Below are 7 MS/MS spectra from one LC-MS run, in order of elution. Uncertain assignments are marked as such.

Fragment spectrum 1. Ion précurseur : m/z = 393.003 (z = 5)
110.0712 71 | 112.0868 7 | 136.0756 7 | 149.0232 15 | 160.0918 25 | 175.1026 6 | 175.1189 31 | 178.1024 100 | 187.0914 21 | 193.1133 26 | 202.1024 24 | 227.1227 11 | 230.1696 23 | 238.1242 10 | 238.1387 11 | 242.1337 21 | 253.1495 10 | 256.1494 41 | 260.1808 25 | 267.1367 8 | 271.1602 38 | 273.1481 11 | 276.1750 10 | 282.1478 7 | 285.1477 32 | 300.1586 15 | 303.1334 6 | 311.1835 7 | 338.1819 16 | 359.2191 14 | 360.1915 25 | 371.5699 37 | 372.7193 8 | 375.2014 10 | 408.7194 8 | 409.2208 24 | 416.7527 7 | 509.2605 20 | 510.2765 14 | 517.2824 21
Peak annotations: 110.0712 imm(H), 112.0868 imm(R-NH3), 136.0756 imm(Y), 175.1189 y1, 230.1696 tag ion, 238.1242 y3++, 338.1819 y2, 416.7527 y4++, 517.2824 b3
Candidate: [TMT6plex]-ATDHGSESDK[TMT6plex]HYR
Probability: 90%
Modified residues: a TMT 6/10/11-plex tag on the N-terminus and a TMT 6/10/11-plex tag on K10 | Bond coverage: 5 of 12 | Precursor neutral mass: 1959.979 Da

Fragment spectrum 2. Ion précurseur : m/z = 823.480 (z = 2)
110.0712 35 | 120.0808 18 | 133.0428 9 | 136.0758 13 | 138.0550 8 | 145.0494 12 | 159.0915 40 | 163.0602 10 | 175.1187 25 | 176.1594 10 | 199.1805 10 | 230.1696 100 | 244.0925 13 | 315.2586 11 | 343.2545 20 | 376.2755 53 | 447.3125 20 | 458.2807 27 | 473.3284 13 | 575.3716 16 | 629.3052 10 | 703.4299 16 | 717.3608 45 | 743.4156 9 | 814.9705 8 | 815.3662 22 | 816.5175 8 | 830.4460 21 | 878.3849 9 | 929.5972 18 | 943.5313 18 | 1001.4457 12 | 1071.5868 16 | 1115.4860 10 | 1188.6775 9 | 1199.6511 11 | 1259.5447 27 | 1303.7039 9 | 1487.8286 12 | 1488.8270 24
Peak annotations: 230.1696 tag ion, 315.2586 a1, 343.2545 b1, 376.2755 y1, 447.3125 y2, 458.2807 b2, 575.3716 y3, 703.4299 y4, 717.3608 b5, 814.9705 precursor-NH3++, 816.5175 y5, 830.4460 b6, 929.5972 y6, 943.5313 b7, 1071.5868 b8, 1188.6775 y9, 1199.6511 b9, 1303.7039 y10
Candidate: [TMT6plex]-LDSGDLLQQAK[TMT6plex]
Probability: 99%
Modified residues: a TMT 6/10/11-plex tag on the N-terminus and a TMT 6/10/11-plex tag on K11 | Bond coverage: 8 of 10 | Precursor neutral mass: 1644.945 Da

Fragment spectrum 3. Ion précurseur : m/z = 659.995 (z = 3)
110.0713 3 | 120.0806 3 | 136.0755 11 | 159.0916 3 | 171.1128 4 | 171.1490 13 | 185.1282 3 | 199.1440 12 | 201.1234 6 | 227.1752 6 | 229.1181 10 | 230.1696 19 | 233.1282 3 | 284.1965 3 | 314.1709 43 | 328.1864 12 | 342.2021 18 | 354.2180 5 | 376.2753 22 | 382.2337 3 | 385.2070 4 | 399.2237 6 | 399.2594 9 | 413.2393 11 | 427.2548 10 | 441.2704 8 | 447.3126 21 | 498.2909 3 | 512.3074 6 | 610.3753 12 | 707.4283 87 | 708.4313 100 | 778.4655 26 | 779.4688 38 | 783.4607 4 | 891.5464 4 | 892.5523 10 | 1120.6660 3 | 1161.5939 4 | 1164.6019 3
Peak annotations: 110.0713 imm(H), 136.0755 imm(Y), 159.0916 imm(W), 230.1696 tag ion
Candidate: [TMT6plex]-HLEGAYADWDVVMSR
Probability: 60%
Precursor neutral mass: 1976.963 Da

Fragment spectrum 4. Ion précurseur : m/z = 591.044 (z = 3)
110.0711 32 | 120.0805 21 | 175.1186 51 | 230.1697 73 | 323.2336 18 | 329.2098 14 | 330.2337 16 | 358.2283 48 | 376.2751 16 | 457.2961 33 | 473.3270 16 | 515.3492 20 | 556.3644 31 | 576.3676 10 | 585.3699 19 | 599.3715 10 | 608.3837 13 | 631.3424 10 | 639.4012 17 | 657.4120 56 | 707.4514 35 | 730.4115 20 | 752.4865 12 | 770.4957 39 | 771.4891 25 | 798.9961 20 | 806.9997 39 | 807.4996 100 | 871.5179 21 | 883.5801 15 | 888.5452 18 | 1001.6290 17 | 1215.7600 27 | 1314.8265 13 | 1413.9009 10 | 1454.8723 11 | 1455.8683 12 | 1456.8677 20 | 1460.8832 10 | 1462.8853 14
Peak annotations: 175.1186 y1, 230.1697 tag ion, 323.2336 y3++, 330.2337 a1, 358.2283 b1, 457.2961 b2, 515.3492 y2-NH3, 556.3644 b3, 585.3699 precursor-NH3+++, 608.3837 y8++, 639.4012 b4-H2O, 657.4120 b4, 707.4514 y10++, 752.4865 b5-H2O, 770.4957 b5, 871.5179 y5-NH3, 883.5801 b6, 888.5452 y5, 1001.6290 y6, 1215.7600 y8, 1314.8265 y9, 1413.9009 y10
Candidate: [TMT6plex]-QVVTLLNELK[TMT6plex]R
Probability: 99%
Modified residues: a TMT 6/10/11-plex tag on the N-terminus and a TMT 6/10/11-plex tag on K10 | Bond coverage: 8 of 10 | Precursor neutral mass: 1770.110 Da

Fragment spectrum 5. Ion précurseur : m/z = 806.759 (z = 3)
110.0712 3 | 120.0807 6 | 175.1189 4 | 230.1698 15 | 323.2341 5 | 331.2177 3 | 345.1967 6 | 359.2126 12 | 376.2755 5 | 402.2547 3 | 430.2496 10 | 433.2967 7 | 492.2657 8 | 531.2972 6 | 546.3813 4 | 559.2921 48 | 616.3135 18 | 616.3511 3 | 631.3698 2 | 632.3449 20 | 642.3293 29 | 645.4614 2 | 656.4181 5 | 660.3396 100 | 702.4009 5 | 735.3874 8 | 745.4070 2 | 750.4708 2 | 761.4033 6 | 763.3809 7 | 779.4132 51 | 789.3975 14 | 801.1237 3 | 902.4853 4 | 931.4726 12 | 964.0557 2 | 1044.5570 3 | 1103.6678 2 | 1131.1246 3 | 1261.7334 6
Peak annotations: 120.0807 imm(F), 230.1698 tag ion, 376.2755 y1, 433.2967 y2, 546.3813 y3, 656.4181 b4, 750.4708 y5, 902.4853 b6
Candidate: [TMT6plex]-LLAEMDSQFDSTTGFLGK[TMT6plex]
Probability: 90%
Modified residues: a TMT 6/10/11-plex tag on the N-terminus and a TMT 6/10/11-plex tag on K18 | Bond coverage: 6 of 17 | Precursor neutral mass: 2417.255 Da
Apparently also in the isolation window: [TMT6plex]-DFPLNDLLSATELDK[TMT6plex]IR (3+), giving 175.1189 y1, 492.2657 b2, 645.4614 y3, 702.4009 b4, 931.4726 b6, 1044.5570 b7, 1103.6678 y7, 1261.7334 y9

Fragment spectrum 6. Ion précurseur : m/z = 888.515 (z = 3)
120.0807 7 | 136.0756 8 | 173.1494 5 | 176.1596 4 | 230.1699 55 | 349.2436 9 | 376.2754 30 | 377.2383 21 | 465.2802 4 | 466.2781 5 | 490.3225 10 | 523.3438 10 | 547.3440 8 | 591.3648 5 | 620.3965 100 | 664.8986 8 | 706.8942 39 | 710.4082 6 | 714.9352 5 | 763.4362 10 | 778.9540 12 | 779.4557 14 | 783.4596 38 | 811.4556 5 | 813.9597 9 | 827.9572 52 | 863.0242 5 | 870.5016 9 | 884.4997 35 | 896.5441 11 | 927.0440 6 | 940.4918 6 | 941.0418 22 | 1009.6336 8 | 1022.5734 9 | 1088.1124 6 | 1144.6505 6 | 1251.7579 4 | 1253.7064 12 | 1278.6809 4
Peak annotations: 120.0807 imm(F), 136.0756 imm(Y), 230.1699 tag ion, 349.2436 a1, 376.2754 y1, 377.2383 b1, 490.3225 b2, 523.3438 y2, 547.3440 b3, 620.3965 y3, 706.8942 b8++, 710.4082 b4, 763.4362 b9++, 783.4596 y4, 811.4556 b5, 827.9572 b10++, 884.4997 b11++, 896.5441 y5, 927.0440 y11++, 940.4918 b6, 941.0418 b12++, 1009.6336 y6, 1022.5734 b13++, 1251.7579 y8
Candidate: [TMT6plex]-FLGYTEK[TMT6plex]DLELLYPFK[TMT6plex]
Probability: 99%
Modified residues: a TMT 6/10/11-plex tag on the N-terminus, a TMT 6/10/11-plex tag on K7 and a TMT 6/10/11-plex tag on K16 | Bond coverage: 14 of 15 | Precursor neutral mass: 2662.523 Da

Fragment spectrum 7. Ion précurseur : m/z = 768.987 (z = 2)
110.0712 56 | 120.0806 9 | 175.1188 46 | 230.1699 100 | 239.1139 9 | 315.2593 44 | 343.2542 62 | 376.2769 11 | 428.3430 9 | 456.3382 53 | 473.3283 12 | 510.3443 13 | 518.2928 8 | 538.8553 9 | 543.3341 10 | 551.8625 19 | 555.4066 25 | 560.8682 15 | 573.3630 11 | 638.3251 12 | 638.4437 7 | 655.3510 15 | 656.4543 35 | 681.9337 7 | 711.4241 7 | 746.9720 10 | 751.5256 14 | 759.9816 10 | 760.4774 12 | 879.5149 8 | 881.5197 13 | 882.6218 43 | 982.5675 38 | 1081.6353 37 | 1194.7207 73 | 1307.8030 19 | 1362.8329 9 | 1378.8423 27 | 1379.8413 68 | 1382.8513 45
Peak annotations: 110.0712 imm(H), 175.1188 y1, 230.1699 tag ion, 239.1139 internal-HT, 315.2593 a1, 343.2542 b1, 428.3430 a2, 456.3382 b2, 510.3443 b7++, 518.2928 y4, 551.8625 b8-H2O++, 555.4066 b3, 560.8682 b8++, 638.3251 y5-NH3, 638.4437 b4-H2O, 655.3510 y5, 656.4543 b4, 681.9337 b10++, 751.5256 b5-H2O, 759.9816 precursor-H2O++, 760.4774 precursor-NH3++, 881.5197 y7, 882.6218 b6, 982.5675 y8, 1081.6353 y9, 1194.7207 y10
Candidate: [TMT6plex]-ILVTLLHTLER
Probability: 99%
Modified residues: a TMT 6/10/11-plex tag on the N-terminus | Bond coverage: 8 of 10 | Precursor neutral mass: 1535.959 Da

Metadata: The sample is from Mus musculus. Tissue-resolved proteome and N-glycoproteome atlas of adult male and female C57BL/6N mice across many tissues. Each tissue was analysed as a TMT 11-plex set of five males and five females plus a pooled reference. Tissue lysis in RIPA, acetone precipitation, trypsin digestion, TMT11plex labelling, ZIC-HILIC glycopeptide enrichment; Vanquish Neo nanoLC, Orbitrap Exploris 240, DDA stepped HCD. Sample conditions: strain: C57BL/6N; sex: male and female mixed in TMT set. Protein cleavage by trypsin. The mass spectrometer used was Orbitrap Exploris 240, with HCD as the fragmentation method.